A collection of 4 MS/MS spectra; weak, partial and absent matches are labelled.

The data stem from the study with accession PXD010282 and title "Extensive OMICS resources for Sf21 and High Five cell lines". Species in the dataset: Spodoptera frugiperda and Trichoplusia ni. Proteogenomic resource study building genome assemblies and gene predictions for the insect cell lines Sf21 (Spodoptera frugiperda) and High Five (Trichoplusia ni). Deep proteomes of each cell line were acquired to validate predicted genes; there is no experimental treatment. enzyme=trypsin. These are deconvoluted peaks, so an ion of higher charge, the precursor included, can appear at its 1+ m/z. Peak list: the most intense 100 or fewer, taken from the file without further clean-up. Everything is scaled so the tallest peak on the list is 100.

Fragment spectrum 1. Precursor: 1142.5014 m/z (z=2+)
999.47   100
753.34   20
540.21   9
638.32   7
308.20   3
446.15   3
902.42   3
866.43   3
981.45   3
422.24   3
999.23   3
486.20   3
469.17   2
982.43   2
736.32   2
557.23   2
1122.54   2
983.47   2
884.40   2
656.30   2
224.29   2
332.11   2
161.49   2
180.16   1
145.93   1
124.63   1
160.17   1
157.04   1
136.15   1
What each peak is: 902.42 = y8; 999.47 = y9; 486.20 = b6; 557.23 = b7; 884.40 = y8-H2O; 981.45 = y9-H2O; 982.43 = y9-NH3; 469.17 = b6-NH3; 540.21 = b7-NH3; 308.20 = int PPI; 332.11 = int TDD; 422.24 = int PPIN; 446.15 = int NTDD; 638.32 = int PPINTD
Proposed sequence: DNAGGAAQAGDNAATPPINTDDLD [0.60]
Measured neutral mass: 2282.988 Da

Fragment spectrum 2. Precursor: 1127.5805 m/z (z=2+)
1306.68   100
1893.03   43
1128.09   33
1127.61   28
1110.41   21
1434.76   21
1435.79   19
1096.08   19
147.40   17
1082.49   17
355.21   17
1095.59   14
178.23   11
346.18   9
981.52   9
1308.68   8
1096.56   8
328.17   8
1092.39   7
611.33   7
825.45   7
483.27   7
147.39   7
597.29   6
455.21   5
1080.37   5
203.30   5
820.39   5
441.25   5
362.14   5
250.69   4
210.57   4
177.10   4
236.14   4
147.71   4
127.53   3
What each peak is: 355.21 = y3; 483.27 = y4; 611.33 = y5; 981.52 = y9; 1096.56 = y10; 1306.68 = y12; 1434.76 = y13; 1893.03 = y17; 362.14 = b3; 820.39 = b7; 1095.59 = p-CH4SO 2+; 328.17 = int PFT-H2O; 346.18 = int PFT; 455.21 = int PLDE; 597.29 = int PLDEAA
Proposed sequence: VM(+15.99)DPFTIKPLDEAAVQQHAK [0.90]
Molecular formula: C100H160N26O31S
Calculated monoisotopic mass: 2253.1464 Da
Bond coverage: 8 of 19
Measured neutral mass: 2253.146 Da

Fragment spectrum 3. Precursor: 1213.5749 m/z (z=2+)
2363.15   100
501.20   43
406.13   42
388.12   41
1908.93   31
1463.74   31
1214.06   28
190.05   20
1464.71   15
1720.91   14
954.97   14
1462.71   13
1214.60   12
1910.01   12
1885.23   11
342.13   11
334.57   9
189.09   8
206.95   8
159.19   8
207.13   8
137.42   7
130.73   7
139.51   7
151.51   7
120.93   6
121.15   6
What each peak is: 1462.71 = y13; 190.05 = b1; 406.13 = b3; 388.12 = b3-H2O; 501.20 = b4-H2O
Proposed sequence: (+42.01)-M(+15.99)DTLSTGSLSGAQKEELMDQVK [0.60]
Measured neutral mass: 2425.135 Da

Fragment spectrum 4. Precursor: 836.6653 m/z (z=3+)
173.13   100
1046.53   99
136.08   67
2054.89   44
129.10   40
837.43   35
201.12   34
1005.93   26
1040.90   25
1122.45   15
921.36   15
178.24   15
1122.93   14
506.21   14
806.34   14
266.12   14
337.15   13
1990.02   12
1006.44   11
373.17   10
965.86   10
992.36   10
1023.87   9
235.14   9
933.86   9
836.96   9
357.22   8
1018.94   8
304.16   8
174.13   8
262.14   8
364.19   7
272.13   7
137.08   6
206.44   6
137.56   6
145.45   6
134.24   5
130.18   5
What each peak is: 262.14 = y2; 506.21 = y4; 806.34 = y6; 921.36 = y7; 965.86 = y15 2+; 201.12 = b2; 364.19 = b3; 129.10 = y1-H2O; 373.17 = y3-H2O; 933.86 = y15-CH4SO 2+; 173.13 = a2; 136.08 = immonium Y; 137.08 = immonium Y iso1; 174.13 = a2 iso1
Proposed sequence: SLYVDM(+15.99)RDDEDTMDNWDEDK [0.60] or SLYVDMRDDEDTM(+15.99)DNWDEDK [0.30]
These differ only in where the modification sits.
Measured neutral mass: 2506.974 Da